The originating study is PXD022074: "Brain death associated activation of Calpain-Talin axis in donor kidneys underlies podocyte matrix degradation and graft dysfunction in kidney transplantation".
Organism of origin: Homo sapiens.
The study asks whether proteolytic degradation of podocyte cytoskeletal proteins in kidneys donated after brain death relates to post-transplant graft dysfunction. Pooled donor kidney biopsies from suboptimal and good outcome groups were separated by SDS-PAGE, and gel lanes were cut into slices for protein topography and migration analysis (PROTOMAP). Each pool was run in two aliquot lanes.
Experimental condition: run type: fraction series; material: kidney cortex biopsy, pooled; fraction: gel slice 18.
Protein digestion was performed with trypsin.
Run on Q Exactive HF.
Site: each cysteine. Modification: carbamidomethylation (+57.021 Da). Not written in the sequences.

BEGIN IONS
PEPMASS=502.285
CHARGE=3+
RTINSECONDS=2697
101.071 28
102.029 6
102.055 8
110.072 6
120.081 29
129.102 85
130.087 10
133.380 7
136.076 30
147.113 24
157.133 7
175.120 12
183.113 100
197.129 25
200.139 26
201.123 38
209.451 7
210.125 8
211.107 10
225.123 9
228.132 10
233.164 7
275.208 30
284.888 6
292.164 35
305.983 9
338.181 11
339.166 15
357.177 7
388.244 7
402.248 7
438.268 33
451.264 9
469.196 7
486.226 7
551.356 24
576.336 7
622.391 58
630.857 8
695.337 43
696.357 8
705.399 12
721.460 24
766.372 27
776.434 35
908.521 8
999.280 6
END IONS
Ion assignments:
147.11: y1
275.21: y2
438.27: y3
551.36: y4
622.39: y5
721.46: y6
228.13: b2
129.10: y1-H2O
130.09: y1-NH3
210.13: b2-H2O
211.11: b2-NH3
338.18: b3-H2O
339.17: b3-NH3
451.26: b4-H2O
695.34: b6-H2O
766.37: b7-H2O
101.07: a1
200.14: a2
292.16: int YK
357.18: int DAVA
102.06: immonium E
136.08: immonium Y
Assignment: QVQLEDAVALYKK
Conf.: 99%
Also possible: none
Mods: none
Formula: C68H113N17O21
Calculated monoisotopic mass: 1503.8297 Da
Share of listed intensity explained: 59%
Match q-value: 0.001
Protein match: Ras-related protein Rab-20 (RAB20, Q9NX57)
Position in protein: 148-160
Measured neutral mass: 1503.833 Da
Order not shown by the fragments: Q1-V2, Q3-A7